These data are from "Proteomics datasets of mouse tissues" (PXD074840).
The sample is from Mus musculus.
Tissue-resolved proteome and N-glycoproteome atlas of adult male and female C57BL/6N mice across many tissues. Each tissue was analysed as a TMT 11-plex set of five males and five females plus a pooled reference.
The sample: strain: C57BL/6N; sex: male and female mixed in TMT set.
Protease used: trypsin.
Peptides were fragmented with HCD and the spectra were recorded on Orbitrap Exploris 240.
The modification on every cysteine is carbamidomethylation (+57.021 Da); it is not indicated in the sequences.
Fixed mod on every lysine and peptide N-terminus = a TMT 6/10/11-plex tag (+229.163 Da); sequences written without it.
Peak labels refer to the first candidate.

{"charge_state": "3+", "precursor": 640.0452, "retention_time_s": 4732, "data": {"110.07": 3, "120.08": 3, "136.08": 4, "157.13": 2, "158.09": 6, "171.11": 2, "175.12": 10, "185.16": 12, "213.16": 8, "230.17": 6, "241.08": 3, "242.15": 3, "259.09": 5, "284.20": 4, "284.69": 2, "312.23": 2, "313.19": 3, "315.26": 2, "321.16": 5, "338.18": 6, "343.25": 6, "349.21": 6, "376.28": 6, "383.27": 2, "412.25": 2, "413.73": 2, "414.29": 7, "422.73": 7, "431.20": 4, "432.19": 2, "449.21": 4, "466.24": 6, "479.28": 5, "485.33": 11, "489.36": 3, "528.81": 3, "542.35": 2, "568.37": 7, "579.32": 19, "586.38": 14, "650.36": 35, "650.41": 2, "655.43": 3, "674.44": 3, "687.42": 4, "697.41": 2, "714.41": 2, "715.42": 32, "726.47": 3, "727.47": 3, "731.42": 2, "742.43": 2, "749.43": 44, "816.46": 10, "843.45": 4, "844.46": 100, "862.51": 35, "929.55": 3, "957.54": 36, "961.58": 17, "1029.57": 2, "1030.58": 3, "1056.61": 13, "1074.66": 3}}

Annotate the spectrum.
immonium Y: 136.08
y(1)-NH3: 158.09
int(VA): 171.11
y(1): 175.12
int(IV-CO): 185.16
int(IV): 213.16
intact tag: 230.17
int(EE-H2O): 241.08
int(IQ): 242.15
int(EE): 259.09
int(IVA): 284.20
int(VIV): 312.23
int(AIQ): 313.19
a(1): 315.26
y(2)-NH3: 321.16
y(2): 338.18
b(1): 343.25
int(VIVA): 383.27
int(VAIQ): 412.25
b(2): 414.29
y(3)-NH3: 449.21
y(3): 466.24
b(3): 485.33
b(4)-H2O: 568.37
y(4): 579.32
b(4): 586.38
y(5): 650.36
a(5): 687.42
b(5)-H2O: 697.41
b(5): 715.42
y(6): 749.43
a(6): 816.46
b(6): 844.46
y(7): 862.51
a(7): 929.55
b(7): 957.54
y(8): 961.58
b(8): 1056.61
y(9): 1074.66

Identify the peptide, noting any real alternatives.
LAATEEIVIVAIQYR (confidence 99%)
Probably mixed in: ILAQATSDLVNAIK, charge 3, m/z 639.06; its peaks: y(1) 376.28, y(2) 489.36, b(4) 655.43, y(4) 674.44, b(5) 726.47, b(8) 1029.57